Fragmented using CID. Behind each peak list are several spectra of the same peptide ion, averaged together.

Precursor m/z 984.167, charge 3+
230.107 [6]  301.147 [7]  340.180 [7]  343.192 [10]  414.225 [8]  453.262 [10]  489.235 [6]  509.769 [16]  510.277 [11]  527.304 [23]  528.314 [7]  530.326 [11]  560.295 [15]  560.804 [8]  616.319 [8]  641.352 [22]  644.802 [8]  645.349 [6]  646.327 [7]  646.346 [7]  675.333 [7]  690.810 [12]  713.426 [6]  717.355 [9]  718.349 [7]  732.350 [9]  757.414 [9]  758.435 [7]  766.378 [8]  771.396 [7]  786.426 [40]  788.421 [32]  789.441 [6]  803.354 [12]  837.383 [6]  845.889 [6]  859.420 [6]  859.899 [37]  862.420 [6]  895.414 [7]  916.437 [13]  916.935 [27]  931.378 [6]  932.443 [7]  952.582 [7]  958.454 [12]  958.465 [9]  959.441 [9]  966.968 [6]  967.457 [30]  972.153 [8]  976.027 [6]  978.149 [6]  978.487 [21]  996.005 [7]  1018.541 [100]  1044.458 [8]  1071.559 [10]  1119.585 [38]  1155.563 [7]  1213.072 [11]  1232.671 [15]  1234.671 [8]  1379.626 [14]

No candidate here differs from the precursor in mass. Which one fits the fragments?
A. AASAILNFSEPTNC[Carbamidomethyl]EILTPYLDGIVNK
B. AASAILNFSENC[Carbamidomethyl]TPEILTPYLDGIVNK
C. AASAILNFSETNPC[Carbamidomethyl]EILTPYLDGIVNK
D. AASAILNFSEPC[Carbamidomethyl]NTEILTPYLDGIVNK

Answer B: AASAILNFSENC[Carbamidomethyl]TPEILTPYLDGIVNK. Compare the matched b and y ions: 15 for A, 17 for B, 15 for C and 15 for D.

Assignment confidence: confident
Ion assignments:
230.107 → b3+
301.147 → b4+
340.180 → int PEI
343.192 → y3-NH3+
414.225 → b5+
453.262 → int PEIL
509.769 → y9++
510.277 → y9++ M+1
527.304 → b6+
528.314 → b6+ M+1
530.326 → y5+
560.295 → y10++
560.804 → y10++ M+1
641.352 → b7+
645.349 → y6+
758.435 → y7+
771.396 → b8-NH3+
786.426 → y14++
788.421 → b8+
978.149 → precursor-H2O+++
978.487 → precursor-NH3+++
1018.541 → y9+
1119.585 → y10+
1155.563 → y20++
1232.671 → y11+
1379.626 → b13+